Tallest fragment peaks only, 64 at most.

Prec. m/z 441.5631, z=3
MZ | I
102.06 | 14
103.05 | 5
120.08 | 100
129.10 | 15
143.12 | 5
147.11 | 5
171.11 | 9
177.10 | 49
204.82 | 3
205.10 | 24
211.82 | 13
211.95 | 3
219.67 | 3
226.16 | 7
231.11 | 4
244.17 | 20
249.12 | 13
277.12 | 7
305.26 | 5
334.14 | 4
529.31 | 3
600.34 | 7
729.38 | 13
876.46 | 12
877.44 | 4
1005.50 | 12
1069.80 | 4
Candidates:
1. IGFEFEAREPK (99%)
Modifications: none; Elemental formula: C61H91N15O18; Calculated monoisotopic mass: 1321.6667 Da; Precursor error: +0.6 ppm; Intensity explained: 88%; Bonds covered: 8 of 10; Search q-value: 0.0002; Order not shown by the fragments: I1-G2, R8-E9
Fragment ions:
y1: 147.11
y2: 244.17
y4: 529.31
y5: 600.34
y6: 729.38
y7: 876.46
y8: 1005.50
b2: 171.11
y1-H2O: 129.10
y2-H2O: 226.16
a2: 143.12
GF-CO internal: 177.10
GF internal: 205.10
FE-CO internal: 249.12
FE internal: 277.12
GFE internal: 334.14
imm E: 102.06
imm F: 120.08

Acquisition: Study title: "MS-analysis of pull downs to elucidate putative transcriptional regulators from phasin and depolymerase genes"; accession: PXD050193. The sample under study is from Cupriavidus necator H16. Promoter pull-down assays with crude protein extracts of a Ralstonia eutropha (Cupriavidus necator) H16-derived PHA copolymer-producing strain were used to find putative transcriptional regulators of the phasin gene phaP1 and the depolymerase genes phaZ3 and phaZ5. Extracts came from the growth phase (24 h, basal PHA) and the PHA-accumulation phase (72 h) on canola oil. Proteins were cut into peptides with trypsin. Run on Q Exactive HF. Charge deconvolution was applied to those fragments whose charge was readable.